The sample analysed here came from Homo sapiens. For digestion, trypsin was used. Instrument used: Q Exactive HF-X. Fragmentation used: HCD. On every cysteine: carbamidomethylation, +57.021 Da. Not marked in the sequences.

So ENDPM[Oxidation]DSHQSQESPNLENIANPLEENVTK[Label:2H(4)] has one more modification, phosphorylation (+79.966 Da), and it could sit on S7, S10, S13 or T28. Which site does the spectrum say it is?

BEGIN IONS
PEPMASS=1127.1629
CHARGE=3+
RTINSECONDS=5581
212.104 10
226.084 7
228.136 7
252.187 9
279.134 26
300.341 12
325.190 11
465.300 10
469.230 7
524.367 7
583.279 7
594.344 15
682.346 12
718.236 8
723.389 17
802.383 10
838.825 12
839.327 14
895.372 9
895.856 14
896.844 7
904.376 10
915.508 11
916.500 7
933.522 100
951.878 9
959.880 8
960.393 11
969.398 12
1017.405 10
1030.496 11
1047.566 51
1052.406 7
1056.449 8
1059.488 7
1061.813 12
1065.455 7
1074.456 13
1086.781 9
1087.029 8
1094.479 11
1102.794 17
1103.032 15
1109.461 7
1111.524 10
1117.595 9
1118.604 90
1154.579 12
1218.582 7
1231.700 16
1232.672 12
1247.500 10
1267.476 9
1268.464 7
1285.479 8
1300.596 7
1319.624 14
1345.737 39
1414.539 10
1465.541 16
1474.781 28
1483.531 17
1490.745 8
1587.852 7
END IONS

S13 carries the modification: ENDPM[Oxidation]DSHQSQES[Phospho]PNLENIANPLEENVTK[Label:2H(4)]. Evidence: b(11)+ at 1285.479 and b(12)+ at 1414.539. Fits S13. Does not fit S10. What is seen for b(11)+ at 1285.479 and b(12)+ at 1414.539 fits S13 and does not fit S7. The observation of y(8)+ at 933.522, y(9)+ at 1047.566 and y(10)+ at 1118.604 is consistent with S13 and inconsistent with T28.

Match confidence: 95%
Ion assignments:
933.522 → y(8)+
1118.604 → y(10)+
1047.566 → y(9)+
1345.737 → y(12)+
1474.781 → y(13)+
723.389 → y(6)+
1483.531 → b(13)-H3PO4+
1231.700 → y(11)+
1103.032 → y(19)-H2O++
594.344 → y(5)+
682.346 → int PLEENV
915.508 → y(8)-H2O+
325.190 → int PNL
904.376 → b(16)-H3PO4++
212.104 → int PN
1414.539 → b(12)+
465.300 → y(4)+
1267.476 → b(11)-H2O+
252.187 → y(2)+
1285.479 → b(11)+
718.236 → b(6)+
226.084 → b(2)-H2O+
1587.852 → y(14)+
583.279 → int PLEEN
228.136 → int NL
1268.464 → b(11)-NH3+
469.230 → int PLEE
916.500 → y(8)-NH3+